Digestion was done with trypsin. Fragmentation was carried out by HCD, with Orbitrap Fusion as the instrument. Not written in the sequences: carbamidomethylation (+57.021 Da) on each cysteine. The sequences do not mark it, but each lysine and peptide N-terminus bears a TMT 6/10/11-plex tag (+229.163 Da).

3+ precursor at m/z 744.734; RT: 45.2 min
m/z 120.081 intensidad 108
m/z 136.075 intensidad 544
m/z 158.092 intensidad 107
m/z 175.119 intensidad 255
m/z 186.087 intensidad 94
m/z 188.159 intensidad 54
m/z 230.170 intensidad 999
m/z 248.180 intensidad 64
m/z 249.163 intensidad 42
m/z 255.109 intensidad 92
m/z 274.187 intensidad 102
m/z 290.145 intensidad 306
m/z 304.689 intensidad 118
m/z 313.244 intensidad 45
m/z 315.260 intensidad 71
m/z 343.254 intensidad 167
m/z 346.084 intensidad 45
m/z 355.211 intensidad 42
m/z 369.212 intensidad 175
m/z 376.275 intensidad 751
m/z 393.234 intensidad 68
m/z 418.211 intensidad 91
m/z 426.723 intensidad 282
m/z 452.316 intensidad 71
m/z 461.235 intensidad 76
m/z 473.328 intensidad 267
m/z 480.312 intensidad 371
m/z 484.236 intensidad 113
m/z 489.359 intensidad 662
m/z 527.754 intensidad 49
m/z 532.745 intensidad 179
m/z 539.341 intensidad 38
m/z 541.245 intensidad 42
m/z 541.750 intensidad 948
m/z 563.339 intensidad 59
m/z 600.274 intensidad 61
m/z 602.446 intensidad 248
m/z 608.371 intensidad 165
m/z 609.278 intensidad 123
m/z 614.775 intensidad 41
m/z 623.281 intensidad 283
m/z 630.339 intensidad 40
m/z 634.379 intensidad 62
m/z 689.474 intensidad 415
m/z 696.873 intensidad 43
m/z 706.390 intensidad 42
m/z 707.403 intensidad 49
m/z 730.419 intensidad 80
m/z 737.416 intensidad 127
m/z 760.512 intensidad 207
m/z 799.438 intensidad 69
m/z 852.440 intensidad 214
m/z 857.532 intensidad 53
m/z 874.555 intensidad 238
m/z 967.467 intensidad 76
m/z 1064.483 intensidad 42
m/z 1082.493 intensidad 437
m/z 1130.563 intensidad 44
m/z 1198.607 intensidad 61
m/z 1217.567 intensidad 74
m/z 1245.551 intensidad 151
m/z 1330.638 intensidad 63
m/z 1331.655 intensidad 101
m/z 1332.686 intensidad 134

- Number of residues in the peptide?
  The peptide has 15 residues.

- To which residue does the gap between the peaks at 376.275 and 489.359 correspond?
  Measured gap 113.084 versus residue mass 113.084: a match to leucine or isoleucine (L/I).

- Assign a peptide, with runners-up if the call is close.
  LHQEDN(deam)DYINASLIK
Assignment confidence: 0.99

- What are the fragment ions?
  376.275 -> y1; 489.359 -> y2; 602.446 -> y3; 689.474 -> y4; 760.512 -> y5; 874.555 -> y6; 343.254 -> b1; 480.312 -> b2; 608.371 -> b3; 304.689 -> b3++; 737.416 -> b4; 369.212 -> b4++; 852.440 -> b5; 426.723 -> b5++; 967.467 -> b6; 484.236 -> b6++; 1082.493 -> b7; 541.750 -> b7++; 1245.551 -> b8; 623.281 -> b8++; 857.532 -> y6-NH3; 418.211 -> b5-NH3++; 1064.483 -> b7-H2O; 532.745 -> b7-H2O++; 315.260 -> a1; 452.316 -> a2; 1217.567 -> a8; 158.092 -> internal NA-CO; 186.087 -> internal NA; 136.075 -> Imm-Y; 230.170 -> whole tag